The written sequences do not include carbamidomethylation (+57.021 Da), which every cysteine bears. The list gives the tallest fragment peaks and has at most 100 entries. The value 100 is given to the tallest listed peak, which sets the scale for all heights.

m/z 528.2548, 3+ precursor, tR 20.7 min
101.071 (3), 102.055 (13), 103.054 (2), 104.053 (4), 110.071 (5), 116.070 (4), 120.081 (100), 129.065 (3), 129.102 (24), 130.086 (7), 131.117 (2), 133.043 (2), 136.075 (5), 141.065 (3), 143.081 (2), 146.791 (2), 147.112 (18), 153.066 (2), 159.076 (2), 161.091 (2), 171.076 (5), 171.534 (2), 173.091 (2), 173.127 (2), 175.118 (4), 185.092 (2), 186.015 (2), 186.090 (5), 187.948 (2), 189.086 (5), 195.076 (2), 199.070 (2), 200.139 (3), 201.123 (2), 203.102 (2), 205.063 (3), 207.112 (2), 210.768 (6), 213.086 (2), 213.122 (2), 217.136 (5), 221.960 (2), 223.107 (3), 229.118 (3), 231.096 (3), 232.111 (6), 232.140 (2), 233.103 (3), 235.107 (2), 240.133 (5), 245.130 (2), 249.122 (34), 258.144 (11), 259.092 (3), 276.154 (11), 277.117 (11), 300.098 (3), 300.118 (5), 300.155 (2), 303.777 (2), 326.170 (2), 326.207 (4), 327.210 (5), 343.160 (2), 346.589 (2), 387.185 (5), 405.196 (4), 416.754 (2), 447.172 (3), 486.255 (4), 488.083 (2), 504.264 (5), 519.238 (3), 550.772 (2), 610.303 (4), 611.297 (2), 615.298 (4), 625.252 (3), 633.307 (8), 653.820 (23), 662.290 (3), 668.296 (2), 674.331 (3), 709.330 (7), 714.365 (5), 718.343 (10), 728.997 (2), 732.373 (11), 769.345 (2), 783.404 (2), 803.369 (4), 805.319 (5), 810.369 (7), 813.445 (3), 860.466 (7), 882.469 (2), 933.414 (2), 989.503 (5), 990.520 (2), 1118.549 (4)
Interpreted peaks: [(147.112, "y1+"), (276.154, "y2+"), (405.196, "y3+"), (203.102, "y3++"), (732.373, "y6+"), (860.466, "y7+"), (989.503, "y8+"), (1118.549, "y9+"), (610.303, "y10++"), (653.820, "y11++"), (718.343, "y12++"), (277.117, "b2+"), (129.102, "y1-H2O+"), (130.086, "y1-NH3+"), (258.144, "y2-H2O+"), (387.185, "y3-H2O+"), (714.365, "y6-H2O+"), (486.255, "y8-H2O++"), (550.772, "y9-H2O++"), (709.330, "y12-H2O++"), (249.122, "a2+"), (161.091, "internal ST-CO"), (171.076, "internal ST-H2O"), (189.086, "internal ST"), (200.139, "internal KA"), (213.086, "internal TE-H2O"), (231.096, "internal TE"), (259.092, "internal EE"), (447.172, "internal ESTE"), (102.055, "imm. E"), (120.081, "imm. F")]
Suggested sequence: FESTEEKAE(+14.02)IEEK
Confidence: 85%
Other candidates: another sequence or form (confidence 15%)
Molecular formula: C68H107N15O28 | Monoisotopic mass: 1581.7410 Da | Cleavages seen: 10 of 12 | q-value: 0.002 | Source protein: Titin-like (LOC116304391, A0A6P8ISM0) | Measured neutral mass: 1581.743 Da

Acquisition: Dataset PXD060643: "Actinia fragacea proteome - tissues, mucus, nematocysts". The sample analysed here came from Actinia fragacea. Conditions of this sample: extract: SDT buffer protein extract, trypsin digest. Digestion: trypsin. The mass spectrometer used was Q Exactive HF, with HCD as the fragmentation method.